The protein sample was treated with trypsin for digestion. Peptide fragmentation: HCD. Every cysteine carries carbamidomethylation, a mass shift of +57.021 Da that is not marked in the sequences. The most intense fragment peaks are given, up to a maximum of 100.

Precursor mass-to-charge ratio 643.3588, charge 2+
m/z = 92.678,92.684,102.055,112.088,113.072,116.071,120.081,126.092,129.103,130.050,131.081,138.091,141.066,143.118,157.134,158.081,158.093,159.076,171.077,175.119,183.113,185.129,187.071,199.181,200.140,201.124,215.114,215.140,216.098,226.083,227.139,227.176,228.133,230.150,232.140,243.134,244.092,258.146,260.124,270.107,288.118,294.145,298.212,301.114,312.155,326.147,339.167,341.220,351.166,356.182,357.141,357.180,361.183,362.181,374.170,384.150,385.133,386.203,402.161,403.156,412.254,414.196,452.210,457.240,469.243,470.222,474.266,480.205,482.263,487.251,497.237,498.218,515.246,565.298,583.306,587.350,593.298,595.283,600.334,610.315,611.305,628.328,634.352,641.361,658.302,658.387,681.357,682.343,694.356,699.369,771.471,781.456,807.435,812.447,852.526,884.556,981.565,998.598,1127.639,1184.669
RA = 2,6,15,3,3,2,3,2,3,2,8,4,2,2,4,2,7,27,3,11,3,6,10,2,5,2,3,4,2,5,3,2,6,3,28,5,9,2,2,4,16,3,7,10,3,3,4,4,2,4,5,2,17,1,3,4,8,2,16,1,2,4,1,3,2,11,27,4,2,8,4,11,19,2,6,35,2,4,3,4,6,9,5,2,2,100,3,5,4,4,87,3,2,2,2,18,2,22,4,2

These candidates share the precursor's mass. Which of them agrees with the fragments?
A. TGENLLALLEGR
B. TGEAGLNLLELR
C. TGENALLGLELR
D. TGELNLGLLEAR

A

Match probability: 99%
Peak identities:
102.06 → Imm-E
112.09 → Imm-R-NH3
131.08 → a2
141.07 → b2-H2O
157.13 → LA-CO internal
158.09 → y1-NH3
159.08 → b2
175.12 → y1
185.13 → LA internal
187.07 → GE internal
199.18 → LL-CO internal
200.14 → NL-CO internal
215.11 → y2-NH3
215.14 → LE-CO internal
216.10 → EN-CO internal
226.08 → EN-H2O internal
227.18 → LL internal
228.13 → NL internal
232.14 → y2
243.13 → LE internal
244.09 → EN internal
260.12 → a3
270.11 → b3-H2O
288.12 → b3
298.21 → LLA internal
301.11 → GEN internal
341.22 → NLL internal
361.18 → y3
384.15 → b4-H2O
385.13 → b4-NH3
402.16 → b4
412.25 → NLLA internal
414.20 → GENL internal
457.24 → y4-NH3
474.27 → y4
487.25 → a5
497.24 → b5-H2O
498.22 → b5-NH3
515.25 → b5
587.35 → y5
600.33 → a6
610.32 → b6-H2O
611.31 → b6-NH3
628.33 → b6
634.35 → p-H2O 2+
641.36 → y6-NH3
658.39 → y6
681.36 → b7-H2O
682.34 → b7-NH3
699.37 → b7
771.47 → y7
812.45 → b8
884.56 → y8
981.57 → y9-NH3
998.60 → y9
1127.64 → y10
1184.67 → y11